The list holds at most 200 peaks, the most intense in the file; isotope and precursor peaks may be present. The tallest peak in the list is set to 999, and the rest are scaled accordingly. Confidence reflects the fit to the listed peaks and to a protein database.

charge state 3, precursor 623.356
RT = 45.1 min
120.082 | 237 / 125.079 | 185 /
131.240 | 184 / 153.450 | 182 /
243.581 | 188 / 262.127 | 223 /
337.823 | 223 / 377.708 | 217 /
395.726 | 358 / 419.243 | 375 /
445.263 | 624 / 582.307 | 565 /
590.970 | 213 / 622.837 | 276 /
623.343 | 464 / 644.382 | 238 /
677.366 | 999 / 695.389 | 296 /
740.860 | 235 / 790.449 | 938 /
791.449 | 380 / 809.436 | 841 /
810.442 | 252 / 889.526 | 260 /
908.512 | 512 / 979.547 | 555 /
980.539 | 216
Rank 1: HITPIDIVAVNLYPFR (prob. 0.99)
Modified residues: none; Calculated mass: 1867.0356 Da; Cleavages seen: 8 of 15; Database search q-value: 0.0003; Measured neutral mass: 1867.046 Da; Cleavage: one end was not made by the enzyme
What each peak is:
120.082 → immonium F
395.726 → b7++
419.243 → y3+
445.263 → b8++
582.307 → y4+
677.366 → b6+
695.389 → y5+
790.449 → b7+
791.449 → b7+ iso1
809.436 → y6+
810.442 → y6+ iso1
889.526 → b8+
908.512 → y7+
979.547 → y8+

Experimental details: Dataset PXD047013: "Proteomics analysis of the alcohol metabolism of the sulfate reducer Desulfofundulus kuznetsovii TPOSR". Origin (species): Desulfofundulus sp. TPOSR. Sample conditions: strain: TPOSR (DSM 110707); genome: GCF_011393055.1; material: cells; treatment: lactate (20 mM) as electron donor; time: mid-exponential phase. Proteolysis was carried out with trypsin. Spectra were recorded on Orbitrap Exploris 480 using HCD fragmentation.